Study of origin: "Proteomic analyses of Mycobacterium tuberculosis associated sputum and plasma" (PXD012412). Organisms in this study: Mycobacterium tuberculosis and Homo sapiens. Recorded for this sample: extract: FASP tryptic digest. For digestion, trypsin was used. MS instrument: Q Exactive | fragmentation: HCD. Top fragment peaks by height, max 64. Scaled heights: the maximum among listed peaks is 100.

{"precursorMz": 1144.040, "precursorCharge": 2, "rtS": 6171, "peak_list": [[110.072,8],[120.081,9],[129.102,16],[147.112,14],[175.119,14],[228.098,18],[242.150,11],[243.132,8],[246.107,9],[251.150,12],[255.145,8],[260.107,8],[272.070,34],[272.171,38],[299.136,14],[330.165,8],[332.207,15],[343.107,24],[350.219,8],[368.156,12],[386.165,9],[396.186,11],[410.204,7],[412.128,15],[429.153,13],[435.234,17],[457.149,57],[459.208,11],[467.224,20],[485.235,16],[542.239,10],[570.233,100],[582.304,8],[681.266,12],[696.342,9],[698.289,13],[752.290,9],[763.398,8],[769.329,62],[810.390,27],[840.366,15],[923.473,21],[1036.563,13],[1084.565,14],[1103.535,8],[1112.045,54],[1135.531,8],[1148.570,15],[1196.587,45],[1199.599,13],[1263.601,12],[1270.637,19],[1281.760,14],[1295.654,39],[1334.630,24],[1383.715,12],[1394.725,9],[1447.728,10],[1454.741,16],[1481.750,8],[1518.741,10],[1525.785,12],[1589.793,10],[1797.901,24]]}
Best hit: [Gln->pyro-Glu]-QC[Carbamidomethyl]ANLQAAIADAEQRGEM[Oxidation]ALK [confident, 99%]
Molecular formula: C93H155N29O34S2; Bonds covered: 11 of 20; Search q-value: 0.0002
Fragment matches: 129.10 = y1-H2O, 147.11 = y1, 272.07 = b2, 343.11 = b3, 429.15 = a4, 457.15 = b4, 542.24 = a5, 570.23 = b5, 681.27 = b6-NH3, 698.29 = b6, 769.33 = b7, 840.37 = b8, 1084.57 = y10-CH4SO, 1112.05 = precursor-CH4SO++, 1135.53 = precursor-NH3++, 1148.57 = y10, 1199.60 = y11-CH4SO, 1263.60 = y11, 1270.64 = y12-CH4SO, 1334.63 = y12, 1383.72 = y13-CH4SO, 1447.73 = y13, 1525.79 = y15-CH4SO, 1589.79 = y15